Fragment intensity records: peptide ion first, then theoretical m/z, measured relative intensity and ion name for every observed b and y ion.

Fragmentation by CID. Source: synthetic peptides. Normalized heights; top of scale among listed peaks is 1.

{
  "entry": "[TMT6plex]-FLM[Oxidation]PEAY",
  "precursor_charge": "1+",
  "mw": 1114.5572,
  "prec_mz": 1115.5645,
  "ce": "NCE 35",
  "peaks": [[377.2386, 0.22, "b1"], [479.2137, 0.07, "y4"], [490.3227, 0.49, "b2"], [626.2490, 0.03, "y5"], [637.3581, 0.76, "b3"], [734.4108, 0.01, "b4"], [739.3331, 0.01, "y6"], [863.4534, 0.68, "b5"], [934.4905, 1.00, "b6"]]
}

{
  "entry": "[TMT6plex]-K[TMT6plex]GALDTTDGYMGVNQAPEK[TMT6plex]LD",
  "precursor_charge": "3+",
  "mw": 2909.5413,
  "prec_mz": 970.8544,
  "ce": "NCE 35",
  "peaks": [[358.2470, 0.02, "b3++"], [414.7890, 0.01, "b4++"], [415.7447, 0.04, "y5++"], [451.2632, 0.02, "y6++"], [472.3025, 0.23, "b5++"], [515.2925, 0.04, "y7++"], [522.8263, 0.04, "b6++"], [572.3140, 0.02, "y8++"], [573.3502, 0.04, "b7++"], [587.4281, 0.17, "b1"], [604.3867, 0.09, "y3"], [621.8482, 0.04, "y9++"], [630.8636, 0.41, "b8++"], [644.4496, 0.04, "b2"], [650.3589, 0.05, "y10++"], [659.3744, 0.12, "b9++"], [715.4867, 0.09, "b3"], [715.8792, 0.07, "y11++"], [733.4293, 0.04, "y4"], [740.9060, 0.39, "b10++"], [797.4108, 0.09, "y12++"], [806.4263, 0.37, "b11++"], [825.9216, 0.05, "y13++"], [828.5707, 0.02, "b4"], [830.4821, 1.00, "y5"], [834.9370, 0.40, "b12++"], [883.4351, 0.15, "y14++"], [884.4712, 0.56, "b13++"], [901.5192, 0.41, "y6"], [933.9589, 0.16, "y15++"], [941.4927, 0.40, "b14++"], [943.5977, 0.51, "b5"], [984.4827, 0.02, "y16++"], [1005.5220, 0.63, "b15++"], [1029.5778, 0.07, "y7"], [1041.0405, 1.00, "b16++"], [1041.9962, 0.13, "y17++"], [1044.6454, 0.02, "b6"], [1143.6207, 0.33, "y8"], [1145.6930, 0.05, "b7"], [1154.0883, 0.04, "b18++"], [1242.6891, 0.06, "y9"], [1260.7200, 0.12, "b8"], [1299.7106, 0.21, "y10"], [1317.7415, 0.02, "b9"], [1430.7511, 0.06, "y11"], [1480.8048, 0.06, "b10"], [1593.8145, 0.01, "y12"], [1611.8452, 0.04, "b11"], [1650.8358, 0.07, "y13"], [1668.8667, 0.01, "b12"], [1767.9352, 0.06, "b13"], [1967.9581, 0.02, "y16"]]
}

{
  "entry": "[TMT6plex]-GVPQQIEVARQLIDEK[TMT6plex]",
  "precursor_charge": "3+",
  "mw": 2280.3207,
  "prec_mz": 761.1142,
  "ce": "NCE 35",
  "peaks": [[287.1917, 0.08, "b1"], [376.2757, 0.14, "y1"], [386.2601, 0.16, "b2"], [487.7896, 0.05, "y6++"], [505.3183, 0.44, "y2"], [565.8402, 0.02, "y7++"], [601.3588, 0.02, "y8++"], [611.3714, 0.04, "b4"], [620.3453, 0.09, "y3"], [650.8929, 0.08, "y9++"], [654.3853, 0.07, "b10++"], [715.4142, 0.03, "y10++"], [718.4146, 0.07, "b11++"], [733.4293, 0.32, "y4"], [739.4300, 0.35, "b5"], [771.9563, 0.02, "y11++"], [774.9566, 0.04, "b12++"], [831.4987, 0.06, "b13++"], [835.9855, 0.02, "y12++"], [846.5134, 0.05, "y5"], [852.5141, 0.05, "b6"], [889.0121, 1.00, "b14++"], [900.0148, 0.01, "y13++"], [948.5413, 0.55, "y14++"], [953.5334, 0.12, "b15++"], [974.5720, 0.04, "y6"], [981.5566, 0.09, "b7"], [998.0754, 0.01, "y15++"], [1080.6251, 0.03, "b8"], [1151.6622, 0.02, "b9"]]
}

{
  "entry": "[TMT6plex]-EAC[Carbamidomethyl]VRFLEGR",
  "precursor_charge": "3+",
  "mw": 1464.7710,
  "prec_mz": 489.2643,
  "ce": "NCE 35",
  "peaks": [[175.1190, 0.01, "y1"], [232.1404, 0.24, "y2"], [359.2128, 0.03, "b1"], [361.1830, 0.03, "y3"], [423.2287, 0.10, "b5++"], [430.2499, 0.02, "b2"], [474.2671, 0.05, "y4"], [496.7629, 0.03, "b6++"], [553.3049, 0.10, "b7++"], [554.2900, 0.11, "y9++"], [590.2806, 0.06, "b3"], [617.8262, 1.00, "b8++"], [621.3355, 0.08, "y5"], [646.3370, 0.08, "b9++"], [689.3490, 0.02, "b4"]]
}

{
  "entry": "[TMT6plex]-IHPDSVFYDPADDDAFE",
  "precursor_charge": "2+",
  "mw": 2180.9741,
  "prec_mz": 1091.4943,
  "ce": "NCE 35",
  "peaks": [[343.2543, 0.01, "b1"], [480.3132, 0.07, "b2"], [481.1929, 0.01, "y4"], [692.3929, 0.11, "b4"], [711.2468, 0.01, "y6"], [736.3746, 0.02, "b11++"], [779.4249, 0.04, "b5"], [782.2839, 0.01, "y7"], [793.8881, 0.12, "b12++"], [878.4933, 0.11, "b6"], [879.3367, 0.66, "y8"], [908.9150, 0.22, "b14++"], [944.4335, 0.59, "b15++"], [994.3636, 0.10, "y9"], [1017.9678, 0.32, "b16++"], [1025.5618, 0.15, "b7"], [1157.4269, 0.04, "y10"], [1188.6251, 0.23, "b8"], [1303.6520, 1.00, "b9"], [1304.4954, 0.54, "y11"], [1471.7419, 0.05, "b11"], [1490.5958, 0.02, "y13"], [1586.7688, 0.02, "b12"], [1702.6755, 0.05, "y15"]]
}

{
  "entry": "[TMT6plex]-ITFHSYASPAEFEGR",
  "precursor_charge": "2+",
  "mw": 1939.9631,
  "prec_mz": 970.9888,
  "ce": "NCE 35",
  "peaks": [[343.2543, 0.21, "b1"], [361.1830, 0.02, "y3"], [444.3019, 0.28, "b2"], [508.2514, 0.26, "y4"], [525.2845, 0.02, "b7++"], [563.7618, 0.15, "y10++"], [568.8005, 0.04, "b8++"], [591.3704, 0.39, "b3"], [617.3269, 0.02, "b9++"], [637.2940, 0.05, "y5"], [652.8455, 0.04, "b10++"], [675.8073, 0.05, "y12++"], [708.3311, 0.07, "y6"], [717.3668, 0.09, "b11++"], [728.4293, 0.49, "b4"], [749.3415, 0.02, "y13++"], [790.9009, 0.08, "b12++"], [799.8654, 0.07, "y14++"], [805.3839, 0.50, "y7"], [815.4613, 0.34, "b5"], [855.4222, 0.08, "b13++"], [883.9330, 0.06, "b14++"], [892.4159, 0.58, "y8"], [963.4531, 0.11, "y9"], [978.5247, 0.14, "b6"], [1049.5618, 0.39, "b7"], [1126.5164, 0.49, "y10"], [1136.5938, 0.22, "b8"], [1213.5483, 1.00, "y11"], [1233.6465, 0.01, "b9"], [1304.6836, 0.07, "b10"], [1350.6073, 0.70, "y12"], [1433.7262, 0.19, "b11"], [1497.6757, 0.27, "y13"], [1580.7947, 0.07, "b12"], [1598.7234, 0.51, "y14"], [1709.8373, 0.13, "b13"], [1766.8588, 0.07, "b14"]]
}

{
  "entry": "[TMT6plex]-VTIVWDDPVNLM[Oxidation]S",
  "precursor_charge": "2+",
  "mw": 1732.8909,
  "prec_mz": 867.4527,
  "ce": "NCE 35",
  "peaks": [[253.0853, 0.08, "y2"], [329.2386, 0.08, "b1"], [366.1693, 0.08, "y3"], [430.2863, 0.08, "b2"], [480.2122, 0.21, "y4"], [543.3704, 0.37, "b3"], [642.4388, 0.95, "b4"], [676.3334, 0.55, "y6"], [791.3604, 0.21, "y7"], [828.5181, 0.39, "b5"], [906.3873, 0.16, "y8"], [943.5450, 0.42, "b6"], [1058.5720, 1.00, "b7"], [1092.4667, 0.53, "y9"], [1155.6248, 0.03, "b8"], [1191.5350, 0.21, "y10"], [1254.6931, 0.95, "b9"], [1368.7361, 0.32, "b10"], [1405.6667, 0.05, "y12"], [1481.8202, 0.58, "b11"]]
}

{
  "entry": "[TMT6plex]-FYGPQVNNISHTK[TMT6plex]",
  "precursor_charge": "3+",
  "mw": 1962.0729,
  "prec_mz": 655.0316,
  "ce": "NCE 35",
  "peaks": [[307.6948, 0.12, "y3++"], [351.2108, 0.15, "y4++"], [376.2757, 0.31, "y1"], [377.2386, 0.15, "b1"], [407.7528, 0.07, "y5++"], [464.7743, 0.09, "y6++"], [477.3234, 0.71, "y2"], [521.7958, 0.10, "y7++"], [540.3019, 0.12, "b2"], [571.3300, 0.07, "y8++"], [597.3234, 0.27, "b3"], [614.3823, 0.50, "y3"], [635.3593, 0.08, "y9++"], [683.8857, 0.22, "y10++"], [694.3762, 0.03, "b4"], [701.4144, 1.00, "y4"], [712.3964, 0.12, "y11++"], [743.8857, 0.07, "b11++"], [794.4095, 0.29, "b12++"], [814.4984, 0.13, "y5"], [822.4348, 0.42, "b5"], [921.5032, 0.29, "b6"], [928.5413, 0.07, "y6"], [1035.5461, 0.12, "b7"], [1042.5842, 0.06, "y7"], [1149.5890, 0.14, "b8"], [1262.6731, 0.12, "b9"], [1349.7051, 0.09, "b10"]]
}

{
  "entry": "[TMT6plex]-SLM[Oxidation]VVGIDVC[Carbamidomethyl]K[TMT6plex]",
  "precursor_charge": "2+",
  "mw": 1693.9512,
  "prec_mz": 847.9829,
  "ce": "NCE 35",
  "peaks": [[317.2022, 0.12, "b1"], [376.2757, 0.15, "y1"], [430.2863, 0.21, "b2"], [536.3064, 0.23, "y2"], [577.3217, 0.18, "b3"], [635.3748, 0.98, "y3"], [676.3901, 0.24, "b4"], [750.4017, 0.47, "y4"], [775.4586, 0.34, "b5"], [832.4800, 0.09, "b6"], [863.4858, 0.14, "y5"], [920.5073, 1.00, "y6"], [945.5640, 0.18, "b7"], [1019.5757, 0.56, "y7"], [1060.5909, 0.45, "b8"], [1118.6440, 0.25, "y8"], [1159.6594, 0.07, "b9"], [1265.6794, 0.08, "y9"], [1319.6901, 0.05, "b10"], [1378.7635, 0.04, "y10"]]
}

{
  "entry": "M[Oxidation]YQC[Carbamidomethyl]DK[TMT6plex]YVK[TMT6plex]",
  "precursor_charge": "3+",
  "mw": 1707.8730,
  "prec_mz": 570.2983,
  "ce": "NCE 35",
  "peaks": [[311.1060, 0.17, "b2"], [319.7074, 0.01, "y3++"], [376.2757, 1.00, "y1"], [439.1646, 0.19, "b3"], [475.3441, 0.72, "y2"], [498.3363, 0.35, "y4++"], [536.2437, 0.84, "b6++"], [555.8498, 0.60, "y5++"], [599.1953, 0.06, "b4"], [617.7753, 0.67, "b7++"], [635.8651, 0.65, "y6++"], [638.4075, 0.53, "y3"], [667.3096, 0.64, "b8++"], [699.8944, 0.79, "y7++"], [714.2222, 0.07, "b5"], [781.4261, 0.11, "y8++"]]
}

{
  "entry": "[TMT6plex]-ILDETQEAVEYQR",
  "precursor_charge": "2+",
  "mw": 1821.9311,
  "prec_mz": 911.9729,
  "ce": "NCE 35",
  "peaks": [[343.2543, 0.22, "b1"], [456.3383, 0.14, "b2"], [466.2408, 0.26, "y3"], [571.3653, 1.00, "b3"], [595.2834, 0.11, "y4"], [694.3519, 0.08, "y5"], [700.4079, 0.19, "b4"], [765.3890, 0.31, "y6"], [801.4556, 0.09, "b5"], [894.4316, 0.17, "y7"], [929.5141, 0.12, "b6"], [1022.4902, 0.06, "y8"], [1058.5568, 0.29, "b7"], [1123.5378, 0.26, "y9"], [1129.5939, 0.21, "b8"], [1228.6622, 0.28, "b9"], [1252.5804, 0.92, "y10"], [1357.7048, 0.35, "b10"], [1367.6074, 0.31, "y11"], [1480.6914, 0.48, "y12"], [1520.7682, 0.07, "b11"], [1648.8268, 0.10, "b12"]]
}

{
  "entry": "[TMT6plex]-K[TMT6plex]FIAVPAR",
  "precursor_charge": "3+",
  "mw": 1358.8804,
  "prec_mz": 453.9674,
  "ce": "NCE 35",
  "peaks": [[175.1190, 0.20, "y1"], [294.2177, 0.20, "b1++"], [343.2088, 0.08, "y3"], [367.7519, 0.35, "b2++"], [424.2939, 0.41, "b3++"], [442.2773, 0.06, "y4"], [459.8125, 0.61, "b4++"], [509.3467, 1.00, "b5++"], [513.3143, 0.31, "y5"], [557.8730, 0.11, "b6++"], [587.4281, 0.02, "b1"], [593.3916, 0.51, "b7++"], [626.3984, 0.10, "y6"], [773.4669, 0.12, "y7"], [918.6177, 0.02, "b4"], [1017.6861, 0.03, "b5"]]
}

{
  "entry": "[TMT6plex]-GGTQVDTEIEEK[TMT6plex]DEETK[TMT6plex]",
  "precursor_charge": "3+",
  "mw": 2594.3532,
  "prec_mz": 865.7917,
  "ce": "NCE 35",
  "peaks": [[287.1917, 0.02, "b1"], [344.2131, 0.05, "b2"], [376.2757, 0.15, "y1"], [445.2608, 0.04, "b3"], [477.3234, 0.29, "y2"], [573.3194, 0.19, "b4"], [604.3503, 0.39, "y6++"], [606.3660, 0.23, "y3"], [668.8716, 0.46, "y7++"], [672.3878, 0.16, "b5"], [733.3929, 0.17, "y8++"], [735.4086, 0.71, "y4"], [787.4147, 1.00, "b6"], [789.9350, 0.35, "y9++"], [850.4355, 0.21, "y5"], [854.4563, 0.12, "y10++"], [873.4697, 0.03, "b12++"], [888.4624, 0.07, "b7"], [904.9801, 0.83, "y11++"], [930.9832, 0.75, "b13++"], [962.4936, 0.23, "y12++"], [995.5045, 0.38, "b14++"], [1012.0278, 0.18, "y13++"], [1017.5050, 0.30, "b8"], [1060.0258, 0.29, "b15++"], [1076.0571, 0.09, "y14++"], [1110.5497, 0.10, "b16++"], [1126.5809, 0.05, "y15++"], [1130.5891, 0.09, "b9"], [1155.0917, 0.10, "y16++"], [1207.6935, 0.08, "y6"], [1259.6317, 0.20, "b10"], [1336.7361, 0.05, "y7"], [1388.6743, 0.17, "b11"], [1465.7786, 0.05, "y8"], [1578.8627, 0.02, "y9"], [1707.9053, 0.02, "y10"], [1808.9530, 0.03, "y11"], [1860.9591, 0.01, "b13"]]
}